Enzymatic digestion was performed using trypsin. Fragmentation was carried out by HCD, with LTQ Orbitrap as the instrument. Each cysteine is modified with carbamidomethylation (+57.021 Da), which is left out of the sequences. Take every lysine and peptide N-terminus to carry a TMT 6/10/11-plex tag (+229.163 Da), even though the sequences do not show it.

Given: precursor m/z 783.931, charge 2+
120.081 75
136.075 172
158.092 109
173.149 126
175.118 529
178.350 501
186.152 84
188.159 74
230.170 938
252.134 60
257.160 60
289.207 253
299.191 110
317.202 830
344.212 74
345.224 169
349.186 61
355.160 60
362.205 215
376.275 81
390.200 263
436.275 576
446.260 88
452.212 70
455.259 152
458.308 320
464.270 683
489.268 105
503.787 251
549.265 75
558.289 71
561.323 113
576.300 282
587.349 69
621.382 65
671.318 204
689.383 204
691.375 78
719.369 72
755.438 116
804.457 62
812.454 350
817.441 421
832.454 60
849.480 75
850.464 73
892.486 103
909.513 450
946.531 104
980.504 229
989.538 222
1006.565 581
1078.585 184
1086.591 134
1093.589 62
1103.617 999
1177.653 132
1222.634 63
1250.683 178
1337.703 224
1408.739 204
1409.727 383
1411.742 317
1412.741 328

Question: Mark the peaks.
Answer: 175.118 y(1) +R, 345.224 y(3) +AV, 587.349 y(5) +LE, 1078.585 y(9), 1177.653 y(10) +V, 390.200 b(1) +C, 489.268 b(2) +V, 576.300 b(3) +S, 689.383 b(4) +I, 817.441 b(5) +Q, 980.504 b(6) +Y, 1093.589 b(7) +L, 1222.634 b(8) +E, 158.092 y(1)-NH3, 257.160 y(2)-NH3, 558.289 b(3)-H2O, 362.205 a(1), 136.075 Y immonium, 230.170 intact tag

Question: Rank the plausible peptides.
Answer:
1. CVSIQYLEAVR - 99%
Probably mixed in: SFPPPGPAEGLLR (2+), giving 458.308 y(4), 464.270 b(2), 561.323 b(3), 755.438 y(7), 909.513 y(9), 1006.565 y(10), 1103.617 y(11), 1250.683 y(12)